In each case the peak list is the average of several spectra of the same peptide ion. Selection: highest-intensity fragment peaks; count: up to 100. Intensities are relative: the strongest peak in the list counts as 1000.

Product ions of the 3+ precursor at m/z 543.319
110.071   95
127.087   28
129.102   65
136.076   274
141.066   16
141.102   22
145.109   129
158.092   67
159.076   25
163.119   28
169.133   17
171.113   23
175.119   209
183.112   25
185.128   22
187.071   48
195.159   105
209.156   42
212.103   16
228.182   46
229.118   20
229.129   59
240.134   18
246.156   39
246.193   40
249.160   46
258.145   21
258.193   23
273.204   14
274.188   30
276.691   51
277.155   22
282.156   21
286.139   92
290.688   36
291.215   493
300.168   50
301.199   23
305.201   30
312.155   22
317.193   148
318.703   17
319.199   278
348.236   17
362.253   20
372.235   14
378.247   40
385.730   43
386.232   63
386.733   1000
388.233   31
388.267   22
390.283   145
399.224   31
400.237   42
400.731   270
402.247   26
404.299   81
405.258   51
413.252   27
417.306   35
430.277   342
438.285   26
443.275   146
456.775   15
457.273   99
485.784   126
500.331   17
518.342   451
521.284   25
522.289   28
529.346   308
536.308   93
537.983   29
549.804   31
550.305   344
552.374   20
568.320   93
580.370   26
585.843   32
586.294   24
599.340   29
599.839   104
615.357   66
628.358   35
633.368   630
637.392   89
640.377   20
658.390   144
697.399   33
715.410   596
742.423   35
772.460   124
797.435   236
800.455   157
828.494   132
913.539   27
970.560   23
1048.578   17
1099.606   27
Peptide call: [iTRAQ4plex]-K[iTRAQ4plex]YGYLGEVIAAR, almost certain
Modifications: an iTRAQ 4-plex tag on the N-terminus and an iTRAQ 4-plex tag on K1
Formula: C70[13C]6H122N18[15N]2O19
Monoisotopic mass: 1626.9337 Da
Bonds covered: 11 of 11
Taxon: Plasmodium falciparum
Residues whose order the peaks leave open: none
Peaks accounted for: 136.076 is imm. Y, 145.109 is cleaved tag, 158.092 is y1-NH3, 159.076 is int GE-CO, 171.113 is int LG, 175.119 is y1, 185.128 is int IA, 187.071 is int GE, 209.156 is b1++, 229.118 is int EV, 229.129 is y2-NH3, 246.156 is y2, 249.160 is int YL-CO, 277.155 is int YL, 286.139 is int GEV, 290.688 is b2++, 300.168 is y3-NH3, 317.193 is y3, 319.199 is b3++, 399.224 is int LGEV, 400.731 is b4++, 413.252 is y4-NH3, 417.306 is b1, 430.277 is y4, 457.273 is b5++, 485.784 is b6++, 529.346 is y5, 550.305 is b7++, 552.374 is a2, 580.370 is b2, 599.839 is b8++, 637.392 is b3, 640.377 is y6-H2O, 658.390 is y6, 697.399 is y7-H2O, 715.410 is y7, 772.460 is a4, 800.455 is b4, 828.494 is y8, 913.539 is b5, 970.560 is b6, 1048.578 is y10, 1099.606 is b7

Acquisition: Sampled organism(s): Plasmodium falciparum. Fragmentation mode: HCD.